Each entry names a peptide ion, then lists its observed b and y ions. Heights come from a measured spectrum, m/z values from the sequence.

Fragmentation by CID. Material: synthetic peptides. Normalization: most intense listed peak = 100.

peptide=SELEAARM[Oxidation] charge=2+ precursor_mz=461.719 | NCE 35
	166.053,"13" [y1]
	217.082,"67" [b2]
	322.154,"23" [y2]
	330.166,"39" [b3]
	353.681,"58" [y6(2+)]
	379.196,"3" [b7(2+)]
	393.191,"38" [y3]
	418.203,"3" [y7(2+)]
	530.246,"20" [b5]
	593.271,"73" [y5]
	601.283,"11" [b6]
	706.355,"100" [y6]
	757.384,"29" [b7]

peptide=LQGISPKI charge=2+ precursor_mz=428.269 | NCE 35
	132.102,"1" [y1]
	242.150,"38" [b2]
	260.197,"2" [y2]
	299.171,"5" [b3]
	357.250,"8" [y3]
	362.721,"5" [b7(2+)]
	371.727,"8" [y7(2+)]
	412.255,"10" [b4]
	444.282,"15" [y4]
	499.287,"2" [b5]
	557.366,"4" [y5]
	596.340,"1" [b6]
	614.387,"100" [y6]
	724.435,"4" [b7]
	742.446,"4" [y7]

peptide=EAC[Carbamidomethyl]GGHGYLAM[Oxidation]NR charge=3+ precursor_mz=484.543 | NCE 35
	218.602,"1" [y3(2+)]
	254.121,"13" [y4(2+)]
	289.162,"7" [y2]
	310.663,"17" [y5(2+)]
	418.139,"49" [b4]
	420.705,"2" [y7(2+)]
	436.197,"22" [y3]
	473.198,"12" [b9(2+)]
	475.161,"14" [b5]
	489.235,"2" [y8(2+)]
	507.234,"52" [y4]
	508.716,"15" [b10(2+)]
	517.745,"22" [y9(2+)]
	546.256,"100" [y10(2+)]
	620.318,"24" [y5]
	626.271,"18" [y11(2+)]

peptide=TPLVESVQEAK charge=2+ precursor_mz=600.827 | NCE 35
	199.108,"4" [b2]
	218.150,"5" [y2]
	312.192,"21" [b3]
	347.193,"3" [y3]
	411.260,"20" [b4]
	475.251,"9" [y4]
	501.777,"9" [y9(2+)]
	540.303,"11" [b5]
	550.303,"41" [y10(2+)]
	574.320,"7" [y5]
	627.335,"2" [b6]
	661.352,"30" [y6]
	726.403,"3" [b7]
	790.394,"100" [y7]
	854.462,"4" [b8]
	889.463,"43" [y8]
	983.504,"8" [b9]
	1002.547,"21" [y9]
	1054.542,"5" [b10]

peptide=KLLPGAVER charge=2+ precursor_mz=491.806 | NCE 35
	175.119,"1" [y1]
	242.186,"5" [b2]
	314.674,"7" [y6(2+)]
	355.270,"25" [b3]
	371.216,"9" [y7(2+)]
	474.267,"2" [y4]
	531.289,"3" [y5]
	628.341,"100" [y6]
	741.425,"40" [y7]
	808.493,"3" [b8]
	854.509,"32" [y8]

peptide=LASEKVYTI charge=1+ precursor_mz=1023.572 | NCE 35
	401.203,"5" [b4]
	529.298,"18" [b5]
	623.376,"8" [y5]
	628.366,"84" [b6]
	752.419,"3" [y6]
	791.430,"100" [b7]
	839.451,"11" [y7]
	892.477,"89" [b8]
	910.488,"4" [y8]

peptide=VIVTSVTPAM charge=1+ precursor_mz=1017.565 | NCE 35
	318.148,"9" [y3]
	413.276,"6" [b4]
	419.196,"35" [y4]
	500.308,"10" [b5]
	518.264,"3" [y5]
	599.376,"32" [b6]
	605.296,"6" [y6]
	700.424,"100" [b7]
	706.344,"17" [y7]
	797.477,"6" [b8]
	805.412,"13" [y8]
	868.514,"29" [b9]